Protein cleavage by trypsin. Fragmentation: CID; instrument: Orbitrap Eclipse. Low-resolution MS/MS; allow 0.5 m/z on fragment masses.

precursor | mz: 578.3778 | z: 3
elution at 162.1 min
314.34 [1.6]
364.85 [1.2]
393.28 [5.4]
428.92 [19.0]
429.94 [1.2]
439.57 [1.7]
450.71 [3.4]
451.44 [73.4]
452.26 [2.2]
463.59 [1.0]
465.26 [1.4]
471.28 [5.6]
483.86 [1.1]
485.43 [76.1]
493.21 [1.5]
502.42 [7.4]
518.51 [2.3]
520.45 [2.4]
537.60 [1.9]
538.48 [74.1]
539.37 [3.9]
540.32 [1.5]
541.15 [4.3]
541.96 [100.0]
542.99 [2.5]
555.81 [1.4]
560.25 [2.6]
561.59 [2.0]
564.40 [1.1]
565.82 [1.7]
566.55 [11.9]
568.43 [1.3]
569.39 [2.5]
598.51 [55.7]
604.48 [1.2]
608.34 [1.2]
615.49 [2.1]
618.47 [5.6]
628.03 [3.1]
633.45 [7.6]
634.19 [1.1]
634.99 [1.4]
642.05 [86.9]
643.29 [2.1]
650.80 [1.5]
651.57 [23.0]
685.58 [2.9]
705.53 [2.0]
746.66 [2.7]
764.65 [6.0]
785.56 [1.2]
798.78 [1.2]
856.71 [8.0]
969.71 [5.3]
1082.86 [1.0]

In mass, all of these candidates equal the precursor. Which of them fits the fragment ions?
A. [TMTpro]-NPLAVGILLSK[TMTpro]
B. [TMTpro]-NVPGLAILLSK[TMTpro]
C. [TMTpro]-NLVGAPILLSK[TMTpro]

Answer: B ([TMTpro]-NVPGLAILLSK[TMTpro]). b and y ions matched: 8 for A, 13 for B and 8 for C.

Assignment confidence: firm
Interpreted peaks:
393.28,b5++
428.92,b6++
451.44,y1+
452.26,y1+ M+1
485.43,b7++
518.51,b2+
520.45,y2-H2O+
538.48,y2+
539.37,y2+ M+1
541.96,b8++
560.25,y8++
598.51,b9++
615.49,b3+
642.05,b10++
651.57,y3+
746.66,y4-H2O+
764.65,y4+
785.56,b5+
856.71,b6+
969.71,b7+